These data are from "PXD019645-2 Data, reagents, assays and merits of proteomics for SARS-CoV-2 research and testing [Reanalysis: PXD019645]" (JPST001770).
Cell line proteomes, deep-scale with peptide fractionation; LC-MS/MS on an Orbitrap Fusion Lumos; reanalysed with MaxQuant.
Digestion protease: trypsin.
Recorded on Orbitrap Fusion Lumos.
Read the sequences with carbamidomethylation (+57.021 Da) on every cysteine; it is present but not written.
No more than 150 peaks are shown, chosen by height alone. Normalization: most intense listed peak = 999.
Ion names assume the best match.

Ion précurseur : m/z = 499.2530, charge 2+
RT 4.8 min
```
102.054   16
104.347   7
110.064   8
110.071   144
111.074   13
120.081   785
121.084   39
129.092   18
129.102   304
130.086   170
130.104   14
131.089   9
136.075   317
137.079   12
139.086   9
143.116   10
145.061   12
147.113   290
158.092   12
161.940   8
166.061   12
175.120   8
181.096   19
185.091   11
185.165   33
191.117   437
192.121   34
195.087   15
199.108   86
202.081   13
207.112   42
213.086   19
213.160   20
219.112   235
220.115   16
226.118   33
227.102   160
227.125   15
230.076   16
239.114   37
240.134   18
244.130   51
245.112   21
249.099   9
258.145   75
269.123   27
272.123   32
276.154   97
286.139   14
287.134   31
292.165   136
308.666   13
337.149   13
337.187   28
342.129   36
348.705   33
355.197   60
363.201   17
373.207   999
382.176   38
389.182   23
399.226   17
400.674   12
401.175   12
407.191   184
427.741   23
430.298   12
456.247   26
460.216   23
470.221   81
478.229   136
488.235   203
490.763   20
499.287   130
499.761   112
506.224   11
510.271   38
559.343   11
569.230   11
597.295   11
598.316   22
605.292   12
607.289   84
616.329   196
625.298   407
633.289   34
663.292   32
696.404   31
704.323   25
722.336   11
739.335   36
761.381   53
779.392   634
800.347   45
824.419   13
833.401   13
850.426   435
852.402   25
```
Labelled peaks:
102.054: imm E
120.081: imm F
121.084: imm F isotope
129.102: y1-H2O
130.086: y1-NH3
130.104: y1-H2O isotope
131.089: y1-NH3 isotope
136.075: imm Y
137.079: imm Y isotope
147.113: y1
185.091: internal-DP-CO
191.117: a2
192.121: a2 isotope
199.108: internal-PE-CO
213.086: internal-DP
219.112: b2
220.115: b2 isotope
227.102: internal-PE
244.130: internal-KD
258.145: y2-H2O
276.154: y2
292.165: internal-YK
308.666: y5²⁺
342.129: internal-DPE
355.197: y3-H2O
363.201: internal-AYK
373.207: y3
382.176: b3
407.191: internal-YKD
470.221: y4-H2O
478.229: internal-AYKD
488.235: y4
510.271: b4
598.316: y5-H2O
607.289: b5-H2O
616.329: y5
625.298: b5
761.381: y6-H2O
779.392: y6
833.401: y7-NH3
850.426: y7
Best candidate: FAYKDPEK (99%)
Mods: none; Molecular formula: C47H68N10O14; Calculated mass: 996.4916 Da; Error: -0.2 ppm; Intensity explained: 83%; Residues the ladder does not order: none